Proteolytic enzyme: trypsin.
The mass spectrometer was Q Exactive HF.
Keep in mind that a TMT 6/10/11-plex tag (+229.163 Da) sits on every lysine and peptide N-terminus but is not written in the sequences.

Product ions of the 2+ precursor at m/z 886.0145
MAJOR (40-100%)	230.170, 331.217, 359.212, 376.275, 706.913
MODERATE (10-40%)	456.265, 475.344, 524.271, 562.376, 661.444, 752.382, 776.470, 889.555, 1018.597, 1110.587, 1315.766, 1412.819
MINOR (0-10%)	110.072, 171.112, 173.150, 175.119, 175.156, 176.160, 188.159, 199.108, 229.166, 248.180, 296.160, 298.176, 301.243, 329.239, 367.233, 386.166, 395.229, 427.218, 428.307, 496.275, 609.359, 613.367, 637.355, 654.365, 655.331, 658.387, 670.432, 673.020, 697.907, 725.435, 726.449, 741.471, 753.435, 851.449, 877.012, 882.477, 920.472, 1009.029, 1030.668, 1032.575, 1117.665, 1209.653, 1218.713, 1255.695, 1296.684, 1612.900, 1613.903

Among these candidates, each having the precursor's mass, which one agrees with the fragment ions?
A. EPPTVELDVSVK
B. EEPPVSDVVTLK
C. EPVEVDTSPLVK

The answer is A. The matched b and y ions number 21 for A, 4 for B and 9 for C.

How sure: 99%
Ion assignments: intact tag = 230.170 | b1 = 359.212 | y11++ = 706.913 | y1 = 376.275 | a1 = 331.217 | y4 = 661.444 | y11 = 1412.819 | y3 = 562.376 | y5 = 776.470 | y6 = 889.555 | b2 = 456.265 | y7 = 1018.597 | y2 = 475.344 | internal PPTVE = 524.271 | b8 = 1110.587 | y10 = 1315.766 | internal PPTV = 395.229 | b6 = 882.477 | internal PPT = 296.160 | y8 = 1117.665 | y9 = 1218.713 | b4 = 654.365 | internal PPTVEL = 637.355 | b5 = 753.435 | internal PTVE = 427.218 | internal PT = 199.108 | b9 = 1209.653 | y11-H2O++ = 697.907 | y10++ = 658.387 | a5 = 725.435 | internal PTVELD = 655.331 | internal PT-CO = 171.112 | p-H2O++ = 877.012 | internal PTV = 298.176 | b10 = 1296.684